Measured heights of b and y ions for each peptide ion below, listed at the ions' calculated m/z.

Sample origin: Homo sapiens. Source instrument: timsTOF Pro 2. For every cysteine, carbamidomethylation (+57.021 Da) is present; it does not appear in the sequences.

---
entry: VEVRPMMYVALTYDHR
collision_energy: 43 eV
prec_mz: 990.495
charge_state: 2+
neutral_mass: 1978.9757
x: [312.178, 484.288, 691.316, 804.400, 1399.650, 1668.812]
int: [100.00, 64.94, 16.88, 12.99, 12.99, 16.88]
annotation: ["y2", "b4", "y5", "y6", "y11", "b14"]

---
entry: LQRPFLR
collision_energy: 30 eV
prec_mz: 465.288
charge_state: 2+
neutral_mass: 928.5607
x: [398.251, 435.271, 532.324, 642.372, 816.484]
int: [72.71, 18.18, 100.00, 63.62, 59.08]
annotation: ["b3", "y3", "y4", "b5", "y6"]

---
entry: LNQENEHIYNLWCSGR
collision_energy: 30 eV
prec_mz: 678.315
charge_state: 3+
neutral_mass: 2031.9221
x: [228.134, 319.172, 333.145, 479.203, 485.235, 489.736, 628.289, 653.311, 665.282, 684.831, 717.833, 774.854, 778.366, 839.376, 865.380, 892.409, 903.405, 960.426, 1055.473, 1168.557]
int: [76.12, 18.58, 80.52, 54.00, 31.86, 19.47, 43.36, 38.94, 74.32, 20.35, 22.12, 29.20, 86.72, 32.74, 27.44, 12.39, 44.24, 100.00, 51.32, 13.27]
annotation: ["b2", "y3", "y5²⁺", "y4", "b4", "b8²⁺", "b10²⁺", "y10²⁺", "y5", "b11²⁺", "y11²⁺", "y12²⁺", "y6", "y13²⁺", "b7", "y7", "y14²⁺", "y15²⁺", "y8", "y9"]

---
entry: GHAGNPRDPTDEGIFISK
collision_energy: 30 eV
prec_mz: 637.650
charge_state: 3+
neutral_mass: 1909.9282
x: [234.145, 266.125, 347.229, 403.189, 437.189, 494.297, 559.752, 624.274, 652.784, 664.403, 709.326, 737.880, 782.861, 793.445, 794.902, 823.413, 858.931, 882.919, 902.423, 908.472, 1304.561, 1417.646]
int: [53.27, 51.66, 24.58, 45.09, 35.25, 22.95, 30.32, 38.53, 41.80, 8.20, 32.79, 20.50, 9.01, 17.21, 17.21, 68.02, 100.00, 57.37, 32.79, 20.50, 18.85, 28.69]
annotation: ["y2", "b3", "y3", "b8²⁺", "b5", "y4", "b11²⁺", "b12²⁺", "b13²⁺", "y6", "b14²⁺", "y13²⁺", "b15²⁺", "y7", "y14²⁺", "y15²⁺", "y16²⁺", "b17²⁺", "b9", "y8", "b13", "b14"]

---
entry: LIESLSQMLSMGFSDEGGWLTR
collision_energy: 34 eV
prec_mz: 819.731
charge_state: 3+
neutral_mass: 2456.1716
x: [276.167, 356.218, 389.251, 409.711, 443.250, 510.741, 556.334, 575.330, 584.275, 612.786, 632.352, 643.366, 678.306, 689.373, 771.425, 778.364, 818.416, 902.465, 933.442, 1015.549, 1020.474, 1102.581, 1167.543, 1224.564, 1290.643, 1355.605, 1437.712]
int: [60.01, 23.00, 37.99, 52.00, 27.00, 64.99, 100.00, 68.02, 37.01, 35.01, 24.00, 21.00, 71.00, 91.02, 46.00, 23.00, 56.01, 10.00, 31.01, 11.00, 50.98, 24.00, 79.00, 83.01, 40.99, 12.00, 68.02]
annotation: ["y2", "b3", "y3", "y7²⁺", "b4", "y9²⁺", "b5", "y4", "y10²⁺", "y11²⁺", "y5", "b6", "y12²⁺", "y6", "b7", "y14²⁺", "y7", "b8", "y8", "b9", "y9", "b10", "y10", "y11", "b12", "y12", "b13"]

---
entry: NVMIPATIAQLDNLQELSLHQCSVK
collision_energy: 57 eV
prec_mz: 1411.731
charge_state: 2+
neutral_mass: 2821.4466
x: [345.159, 458.243, 493.244, 840.465, 958.477, 1039.560]
int: [68.90, 100.00, 93.31, 48.88, 88.87, 24.44]
annotation: ["b3", "b4", "y4", "b8", "y8", "b10"]

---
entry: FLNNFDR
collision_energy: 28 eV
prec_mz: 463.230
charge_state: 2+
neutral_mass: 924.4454
x: [261.160, 290.146, 375.203, 437.214, 551.257, 665.300, 778.384]
int: [6.25, 29.17, 23.44, 19.79, 32.81, 100.00, 25.51]
annotation: ["b2", "y2", "b3", "y3", "y4", "y5", "y6"]

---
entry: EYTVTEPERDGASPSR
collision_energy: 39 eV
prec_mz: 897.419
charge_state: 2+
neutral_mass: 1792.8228
x: [394.161, 574.294, 689.321, 723.320, 1071.518, 1348.602]
int: [24.52, 100.00, 52.83, 81.15, 18.87, 41.50]
annotation: ["b3", "y6", "y7", "b6", "y10", "b12"]

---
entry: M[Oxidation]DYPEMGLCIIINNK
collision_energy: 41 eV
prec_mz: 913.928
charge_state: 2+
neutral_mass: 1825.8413
x: [263.070, 375.199, 426.133, 488.283, 523.186, 601.367, 874.482, 987.566, 1044.587, 1175.628, 1401.723, 1452.657]
int: [75.68, 40.55, 74.32, 68.90, 100.00, 33.79, 44.60, 87.84, 64.84, 13.51, 87.84, 35.13]
annotation: ["b2", "y3", "b3", "y4", "b4", "y5", "y7", "y8", "y9", "y10", "y12", "b12"]

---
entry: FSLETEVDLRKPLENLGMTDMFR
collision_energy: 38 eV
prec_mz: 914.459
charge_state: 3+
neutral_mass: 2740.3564
x: [322.187, 348.192, 453.228, 477.234, 578.282, 595.806, 659.854, 669.302, 712.339, 764.922, 776.387, 806.393, 854.437, 857.364, 886.465, 910.979, 921.420, 968.493, 1018.027, 1082.548, 1084.491, 1133.072, 1145.075, 1197.593, 1210.595, 1254.135, 1318.700, 1423.671]
int: [29.86, 62.35, 42.85, 51.95, 25.98, 66.21, 53.22, 85.69, 72.71, 41.55, 61.04, 31.18, 81.84, 16.88, 77.93, 48.05, 57.13, 14.28, 87.01, 46.75, 63.62, 48.05, 31.18, 64.94, 51.95, 100.00, 12.99, 12.99]
annotation: ["y2", "b3", "y3", "b4", "b5", "b10²⁺", "b11²⁺", "y5", "y12²⁺", "b13²⁺", "y13²⁺", "b7", "y14²⁺", "y7", "b15²⁺", "y15²⁺", "b8", "y16²⁺", "y17²⁺", "y18²⁺", "y9", "y19²⁺", "b20²⁺", "y20²⁺", "b21²⁺", "y21²⁺", "b11", "y12"]